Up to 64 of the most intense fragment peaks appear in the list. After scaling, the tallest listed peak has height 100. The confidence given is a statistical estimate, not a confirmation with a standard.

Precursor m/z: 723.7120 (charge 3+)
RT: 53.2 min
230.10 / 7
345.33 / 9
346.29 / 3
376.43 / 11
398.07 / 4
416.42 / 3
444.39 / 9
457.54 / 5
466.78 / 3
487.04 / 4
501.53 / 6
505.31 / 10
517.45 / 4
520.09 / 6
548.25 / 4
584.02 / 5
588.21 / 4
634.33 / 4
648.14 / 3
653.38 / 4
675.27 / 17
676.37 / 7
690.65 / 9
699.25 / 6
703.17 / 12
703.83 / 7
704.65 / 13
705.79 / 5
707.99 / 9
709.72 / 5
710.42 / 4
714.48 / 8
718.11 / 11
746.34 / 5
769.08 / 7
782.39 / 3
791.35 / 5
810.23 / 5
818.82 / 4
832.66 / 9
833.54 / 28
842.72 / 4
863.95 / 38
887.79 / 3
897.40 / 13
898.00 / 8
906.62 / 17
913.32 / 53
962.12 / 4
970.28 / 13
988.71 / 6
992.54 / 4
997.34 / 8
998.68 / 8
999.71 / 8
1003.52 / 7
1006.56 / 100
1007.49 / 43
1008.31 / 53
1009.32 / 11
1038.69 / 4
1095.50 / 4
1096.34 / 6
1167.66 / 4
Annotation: nothing assigned
Possible sequences: unassigned
Precursor neutral mass: 2168.114 Da

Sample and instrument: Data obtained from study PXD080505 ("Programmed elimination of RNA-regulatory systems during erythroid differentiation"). Species in the dataset: Homo sapiens and Mus musculus. Sample conditions: material: sorted blood reticulocytes; method: TMT multiplexed, SPS-MS3 with FAIMS; fraction: BPRP fraction 01. Proteins were subjected to digestion with trypsin. Fragmentation by CID. Fragment masses are of low resolution, good to about 0.5 m/z.